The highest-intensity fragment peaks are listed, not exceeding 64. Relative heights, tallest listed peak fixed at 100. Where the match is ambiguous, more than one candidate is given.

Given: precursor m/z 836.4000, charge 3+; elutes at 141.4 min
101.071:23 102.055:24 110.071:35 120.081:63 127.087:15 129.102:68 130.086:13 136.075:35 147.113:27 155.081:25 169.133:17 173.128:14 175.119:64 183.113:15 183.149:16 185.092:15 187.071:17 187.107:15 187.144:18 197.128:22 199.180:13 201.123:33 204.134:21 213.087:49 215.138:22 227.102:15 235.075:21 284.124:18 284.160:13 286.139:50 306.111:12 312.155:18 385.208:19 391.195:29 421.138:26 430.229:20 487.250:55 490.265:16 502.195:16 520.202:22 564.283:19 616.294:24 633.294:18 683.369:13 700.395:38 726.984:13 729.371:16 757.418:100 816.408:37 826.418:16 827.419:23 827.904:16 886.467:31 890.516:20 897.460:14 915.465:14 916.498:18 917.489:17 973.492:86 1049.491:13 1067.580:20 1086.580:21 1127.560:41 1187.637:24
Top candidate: SM[Oxidation]ADVLGDGGNSSLTISEGPIVSER (secure)
Modifications: oxidation on M2; Chemical formula: C102H171N29O42S; Calculated mass: 2506.1857 Da; Precursor mass error: -3.0 ppm; Bonds covered: 14 of 24; Source protein: Protein ELYS (AHCTF1, Q8WYP5); Organism: Homo sapiens; Residues whose order the peaks leave open: S1-M2, G7-L14, P20-I21, S23-E24
Peaks accounted for:
* 102.055 = immonium E
* 175.119 = y1
* 235.075 = b2
* 284.124 = EGP internal
* 286.139 = ADV internal
* 306.111 = b3
* 385.208 = DVLG internal
* 391.195 = y3
* 421.138 = b4
* 487.250 = y9^2
* 490.265 = y4
* 502.195 = b5-H2O
* 520.202 = b5
* 633.294 = b6
* 683.369 = y6-NH3
* 700.395 = y6
* 729.371 = y14-NH3^2
* 757.418 = y7
* 886.467 = y8
* 973.492 = y9
* 1086.580 = y10
* 1187.637 = y11

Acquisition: The sample comes from Homo sapiens. Experimental condition: material: peripheral blood mononuclear cells; treatment: inflammatory stimulation; extract: nuclear proteins; method: Q Exactive LC-MS/MS. Proteolysis: trypsin. Fragmentation was carried out by HCD.